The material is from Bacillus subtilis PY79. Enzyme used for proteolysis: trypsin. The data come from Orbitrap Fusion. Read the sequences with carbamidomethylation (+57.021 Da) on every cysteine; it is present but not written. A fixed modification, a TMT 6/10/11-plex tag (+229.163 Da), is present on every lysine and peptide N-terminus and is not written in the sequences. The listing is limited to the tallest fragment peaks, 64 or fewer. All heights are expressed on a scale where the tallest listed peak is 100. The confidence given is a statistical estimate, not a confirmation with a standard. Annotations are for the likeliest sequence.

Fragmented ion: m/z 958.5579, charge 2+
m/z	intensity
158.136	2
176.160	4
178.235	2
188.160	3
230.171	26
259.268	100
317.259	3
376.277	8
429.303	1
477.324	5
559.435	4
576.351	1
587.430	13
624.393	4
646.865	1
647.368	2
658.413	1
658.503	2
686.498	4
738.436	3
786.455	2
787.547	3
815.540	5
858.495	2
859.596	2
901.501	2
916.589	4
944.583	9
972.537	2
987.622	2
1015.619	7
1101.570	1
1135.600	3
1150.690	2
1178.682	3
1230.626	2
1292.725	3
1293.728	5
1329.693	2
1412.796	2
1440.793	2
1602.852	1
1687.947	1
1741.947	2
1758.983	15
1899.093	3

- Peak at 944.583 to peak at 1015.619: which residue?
  The residue mass of alanine (A) is 71.037, which matches the gap of 71.036.

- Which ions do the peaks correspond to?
  376.277 = y1 +K; 477.324 = y2 +T; 624.393 = y3 +F; 738.436 = y4 +N; 901.501 = y5 +Y; 972.537 = y6 +A; 1101.570 = y7 +E; 1230.626 = y8 +E; 1329.693 = y9 +V; 587.430 = b1 +K; 686.498 = b2 +V; 815.540 = b3 +E; 944.583 = b4 +E; 1015.619 = b5 +A; 1178.682 = b6 +Y; 1292.725 = b7 +N; 646.865 = b7^2+; 559.435 = a1; 658.503 = a2; 787.547 = a3; 916.589 = a4; 987.622 = a5; 1150.690 = a6; 230.171 = cleaved tag; 1293.728 = b7 13C

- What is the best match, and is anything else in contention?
  1) KVEEAYNFTK (0.99)